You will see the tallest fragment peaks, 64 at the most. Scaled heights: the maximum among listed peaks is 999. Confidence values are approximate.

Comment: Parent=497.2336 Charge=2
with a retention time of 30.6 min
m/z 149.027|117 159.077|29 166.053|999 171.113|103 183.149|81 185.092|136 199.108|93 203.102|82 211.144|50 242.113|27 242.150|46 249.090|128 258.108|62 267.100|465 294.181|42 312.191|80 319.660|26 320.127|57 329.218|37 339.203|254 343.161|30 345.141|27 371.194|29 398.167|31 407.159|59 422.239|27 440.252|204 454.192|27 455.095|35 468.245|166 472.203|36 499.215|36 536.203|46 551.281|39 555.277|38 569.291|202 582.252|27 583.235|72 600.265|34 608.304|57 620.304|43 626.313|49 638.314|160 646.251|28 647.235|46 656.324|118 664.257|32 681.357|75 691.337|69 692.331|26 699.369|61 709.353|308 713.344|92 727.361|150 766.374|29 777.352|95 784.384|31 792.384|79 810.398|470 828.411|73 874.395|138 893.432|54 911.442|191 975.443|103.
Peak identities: internal SA = 159.077, y1 = 166.053, a2 = 171.113, internal PL-28 = 183.149, b2 = 199.108, y2-64 = 203.102, internal PL = 211.144, internal LQ = 242.150, y2-18 = 249.090, internal QE = 258.108, y2 = 267.100, b3-18 = 294.181, b3 = 312.191, y3-18 = 320.127, internal PLQ = 339.203, internal QES = 345.141, internal LQE = 371.194, y4-18 = 407.159, b4-18 = 422.239, b4 = 440.252, internal PLQE = 468.245, y5-18 = 536.203, b5-18 = 551.281, internal PLQES = 555.277, b5 = 569.291, internal PLQESA = 626.313, b6-18 = 638.314, b6 = 656.324, y6-18 = 664.257, a7 = 699.369, b7-18 = 709.353, b7 = 727.361, y7-18 = 777.352, b8-18 = 810.398, b8 = 828.411, y8-18 = 874.395
Candidates:
#1 TPLQESATM(ox): 98%
Chemical formula: C40H68N10O17S
Monoisotopic mass: 992.4485 Da
Precursor error: +4.2 ppm
Share of listed intensity explained: 76%
Backbone bonds with an ion: 7 of 8
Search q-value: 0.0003
Protein match: ATP-dependent DNA helicase Q5 (RECQL5, O94762)
Residues: 31-39
Species: Homo sapiens
Neutral mass: 992.453 Da
Order not shown by the fragments: T1-P2

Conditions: organism=Homo sapiens. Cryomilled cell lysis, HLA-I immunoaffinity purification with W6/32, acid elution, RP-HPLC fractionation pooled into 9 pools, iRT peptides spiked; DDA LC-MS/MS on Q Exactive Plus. Digestion protocol: none (no protease).